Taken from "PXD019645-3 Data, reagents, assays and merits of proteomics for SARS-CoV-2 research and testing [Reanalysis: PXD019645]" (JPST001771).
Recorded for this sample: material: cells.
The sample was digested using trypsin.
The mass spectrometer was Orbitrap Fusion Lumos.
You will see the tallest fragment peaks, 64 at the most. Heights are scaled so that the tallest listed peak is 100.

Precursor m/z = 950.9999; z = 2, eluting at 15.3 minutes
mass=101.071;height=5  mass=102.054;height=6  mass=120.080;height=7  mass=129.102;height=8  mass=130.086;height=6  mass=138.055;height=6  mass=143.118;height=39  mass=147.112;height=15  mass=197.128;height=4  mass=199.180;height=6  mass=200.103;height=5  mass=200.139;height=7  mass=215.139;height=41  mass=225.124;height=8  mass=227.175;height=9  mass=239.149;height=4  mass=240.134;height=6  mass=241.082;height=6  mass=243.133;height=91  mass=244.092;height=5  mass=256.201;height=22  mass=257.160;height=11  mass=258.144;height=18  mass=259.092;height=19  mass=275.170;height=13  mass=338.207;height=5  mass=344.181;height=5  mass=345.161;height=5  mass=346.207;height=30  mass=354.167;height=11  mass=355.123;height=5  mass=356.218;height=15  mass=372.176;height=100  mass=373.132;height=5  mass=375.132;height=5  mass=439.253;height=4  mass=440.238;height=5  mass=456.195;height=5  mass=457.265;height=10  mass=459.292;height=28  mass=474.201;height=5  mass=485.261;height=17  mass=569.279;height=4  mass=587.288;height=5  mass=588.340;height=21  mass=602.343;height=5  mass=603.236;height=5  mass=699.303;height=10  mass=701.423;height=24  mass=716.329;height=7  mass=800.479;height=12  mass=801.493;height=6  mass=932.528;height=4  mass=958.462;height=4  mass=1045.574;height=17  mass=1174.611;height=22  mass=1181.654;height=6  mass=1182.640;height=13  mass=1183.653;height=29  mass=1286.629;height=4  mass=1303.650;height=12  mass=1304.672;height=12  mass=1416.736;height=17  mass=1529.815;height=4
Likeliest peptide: IEELLEENMVLEIAQK (prob. 99%)
Formula: C83H141N19O29S | Monoisotopic mass: 1899.9863 Da | Share of listed intensity explained: 75% | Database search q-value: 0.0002
What each peak is: 101.071: Q immonium, 102.054: E immonium, 129.102: y1-H2O, 130.086: y1-NH3, 147.112: y1, 199.180: int(LL-CO), 200.103: int(AQ), 215.139: a2, 225.124: b2-H2O, 227.175: int(LL), 241.082: int(EE-H2O), 243.133: b2, 244.092: int(EN), 257.160: y2-H2O, 258.144: y2-NH3, 259.092: int(EE), 275.170: y2, 338.207: int(ELL-H2O), 344.181: a3, 345.161: int(NMV), 346.207: y3, 354.167: b3-H2O, 355.123: int(EEN-H2O), 356.218: int(ELL), 372.176: b3, 373.132: int(EEN), 375.132: int(ENM), 457.265: y8-H2O^2+, 459.292: y4, 474.201: int(ENMV), 485.261: b4, 588.340: y5, 701.423: y6, 800.479: y7, 1045.574: y9, 1174.611: y10, 1286.629: y11-NH3, 1303.650: y11, 1416.736: y12, 1529.815: y13